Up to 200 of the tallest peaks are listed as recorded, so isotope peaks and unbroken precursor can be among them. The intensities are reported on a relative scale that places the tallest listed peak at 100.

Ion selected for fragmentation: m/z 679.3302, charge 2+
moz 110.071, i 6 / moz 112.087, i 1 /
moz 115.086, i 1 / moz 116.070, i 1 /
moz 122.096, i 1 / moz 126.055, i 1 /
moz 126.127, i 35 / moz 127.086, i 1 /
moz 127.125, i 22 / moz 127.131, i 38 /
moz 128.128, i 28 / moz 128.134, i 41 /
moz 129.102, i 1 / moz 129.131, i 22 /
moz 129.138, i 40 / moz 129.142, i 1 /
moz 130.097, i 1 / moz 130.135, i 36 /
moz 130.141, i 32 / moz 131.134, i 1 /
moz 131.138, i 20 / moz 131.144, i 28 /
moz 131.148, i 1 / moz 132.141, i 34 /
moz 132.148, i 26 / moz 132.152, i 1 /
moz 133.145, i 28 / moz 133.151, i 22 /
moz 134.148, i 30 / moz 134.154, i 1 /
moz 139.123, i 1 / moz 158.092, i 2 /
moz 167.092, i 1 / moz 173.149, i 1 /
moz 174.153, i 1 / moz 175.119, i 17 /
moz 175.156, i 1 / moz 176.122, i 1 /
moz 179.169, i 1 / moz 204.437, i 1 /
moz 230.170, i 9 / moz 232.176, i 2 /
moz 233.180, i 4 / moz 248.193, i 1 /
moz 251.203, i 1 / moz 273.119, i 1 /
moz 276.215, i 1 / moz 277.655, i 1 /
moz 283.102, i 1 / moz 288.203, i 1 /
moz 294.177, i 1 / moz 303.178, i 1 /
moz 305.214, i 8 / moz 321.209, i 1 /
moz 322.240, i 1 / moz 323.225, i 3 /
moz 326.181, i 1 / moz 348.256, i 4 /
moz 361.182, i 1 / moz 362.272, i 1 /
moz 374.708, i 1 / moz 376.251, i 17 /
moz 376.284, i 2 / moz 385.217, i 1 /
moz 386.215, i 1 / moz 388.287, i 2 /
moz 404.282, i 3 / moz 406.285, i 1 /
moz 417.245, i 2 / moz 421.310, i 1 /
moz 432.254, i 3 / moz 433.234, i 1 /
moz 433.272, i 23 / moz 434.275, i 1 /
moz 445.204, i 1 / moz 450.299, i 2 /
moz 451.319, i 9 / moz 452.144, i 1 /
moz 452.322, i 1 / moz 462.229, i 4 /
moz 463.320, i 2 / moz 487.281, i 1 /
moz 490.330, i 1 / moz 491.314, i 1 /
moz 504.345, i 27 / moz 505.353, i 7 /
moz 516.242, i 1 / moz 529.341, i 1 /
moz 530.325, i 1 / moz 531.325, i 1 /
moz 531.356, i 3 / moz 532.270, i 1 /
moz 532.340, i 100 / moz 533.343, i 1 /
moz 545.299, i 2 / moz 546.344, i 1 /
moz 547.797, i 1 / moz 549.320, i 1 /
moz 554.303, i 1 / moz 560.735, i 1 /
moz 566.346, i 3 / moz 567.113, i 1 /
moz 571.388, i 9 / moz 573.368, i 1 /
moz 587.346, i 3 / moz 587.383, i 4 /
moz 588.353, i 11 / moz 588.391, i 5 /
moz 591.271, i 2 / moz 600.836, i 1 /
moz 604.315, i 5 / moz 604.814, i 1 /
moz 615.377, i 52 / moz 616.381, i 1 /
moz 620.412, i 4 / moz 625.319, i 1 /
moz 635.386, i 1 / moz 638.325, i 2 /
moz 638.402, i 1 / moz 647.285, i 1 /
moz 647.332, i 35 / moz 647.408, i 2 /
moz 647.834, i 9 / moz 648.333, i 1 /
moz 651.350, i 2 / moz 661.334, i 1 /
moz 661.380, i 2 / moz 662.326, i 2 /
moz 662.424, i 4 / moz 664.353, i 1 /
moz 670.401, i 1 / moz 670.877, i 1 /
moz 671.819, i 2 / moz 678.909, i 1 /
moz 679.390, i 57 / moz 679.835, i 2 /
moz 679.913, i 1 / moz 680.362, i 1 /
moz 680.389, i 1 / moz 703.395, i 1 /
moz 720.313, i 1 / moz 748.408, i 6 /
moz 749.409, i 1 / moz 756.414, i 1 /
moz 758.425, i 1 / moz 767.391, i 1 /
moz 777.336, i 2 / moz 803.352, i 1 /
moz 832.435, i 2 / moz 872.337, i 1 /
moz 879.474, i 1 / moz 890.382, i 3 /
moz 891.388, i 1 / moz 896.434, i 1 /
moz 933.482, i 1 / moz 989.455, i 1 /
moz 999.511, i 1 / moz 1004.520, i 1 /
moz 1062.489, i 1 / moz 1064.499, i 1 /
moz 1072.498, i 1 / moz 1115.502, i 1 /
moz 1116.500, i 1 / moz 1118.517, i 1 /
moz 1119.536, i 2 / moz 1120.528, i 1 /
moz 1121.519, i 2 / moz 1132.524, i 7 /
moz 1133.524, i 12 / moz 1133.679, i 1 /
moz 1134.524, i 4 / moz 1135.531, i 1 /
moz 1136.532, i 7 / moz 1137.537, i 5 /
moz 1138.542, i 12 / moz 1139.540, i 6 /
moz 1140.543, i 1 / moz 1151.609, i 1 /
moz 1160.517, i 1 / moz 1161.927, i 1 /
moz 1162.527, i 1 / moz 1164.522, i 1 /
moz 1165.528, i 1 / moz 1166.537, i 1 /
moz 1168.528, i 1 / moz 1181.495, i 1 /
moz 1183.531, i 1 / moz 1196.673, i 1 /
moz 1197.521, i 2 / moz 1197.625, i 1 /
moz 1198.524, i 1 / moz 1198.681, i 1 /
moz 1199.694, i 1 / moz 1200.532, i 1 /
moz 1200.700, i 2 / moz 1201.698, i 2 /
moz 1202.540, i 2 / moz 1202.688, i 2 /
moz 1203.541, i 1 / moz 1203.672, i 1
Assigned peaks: 175.119 = y1 +R, 361.182 = y3 +AD, 462.229 = y4 +T, 591.271 = y5 +E, 720.313 = y6 +E, 404.282 = b1 +(+304.21)-V, 491.314 = b2 +S, 767.391 = b4 +M(+15.99)E, 896.434 = b5 +E, 1183.531 = b8 +TAD, 158.092 = y1-NH3, 273.119 = y2-NH3, 445.204 = y4-NH3, 803.352 = y7-CH4SO, 890.382 = y8-CH4SO, 703.395 = b4-CH4SO, 832.435 = b5-CH4SO, 933.482 = b6-CH4SO, 1004.520 = b7-CH4SO, 1165.528 = b8-H2O, 376.284 = a1, 463.320 = a2, 647.332 = precursor-CH4SO++, 112.087 = immonium R-NH3, 305.214 = tag ion, 126.127 = reporter, 127.125 = reporter, 127.131 = reporter, 128.128 = reporter, 128.134 = reporter, 129.131 = reporter, 129.138 = reporter, 129.142 = reporter, 130.135 = reporter, 130.141 = reporter, 131.134 = reporter, 131.138 = reporter, 131.144 = reporter, 131.148 = reporter, 132.141 = reporter, 132.148 = reporter, 132.152 = reporter, 133.145 = reporter, 133.151 = reporter, 134.148 = reporter, 134.154 = reporter, 176.122 = y1 isotope, 647.834 = precursor-CH4SO++ isotope, 648.333 = precursor-CH4SO++ 2nd isotope, 891.388 = y8-CH4SO isotope, 1166.537 = b8-H2O isotope
Possible peptides:
1) (+304.21)-VSM(+15.99)EETADR	very likely
Theoretical neutral mass: 1356.6516 Da; Share of listed intensity explained: 52%; Backbone bonds with an ion: 7 of 8; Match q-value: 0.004; Protein: E3 ubiquitin-protein ligase RNF213 (RNF213, Q63HN8); Protein positions: 2547-2555; Species: Homo sapiens; Measured neutral mass: 1356.646 Da; Residues the ladder does not order: A7-D8

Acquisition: Sample species: Homo sapiens. The protein sample was treated with trypsin for digestion. Fragment spectra were generated by HCD and measured on Orbitrap Exploris 480.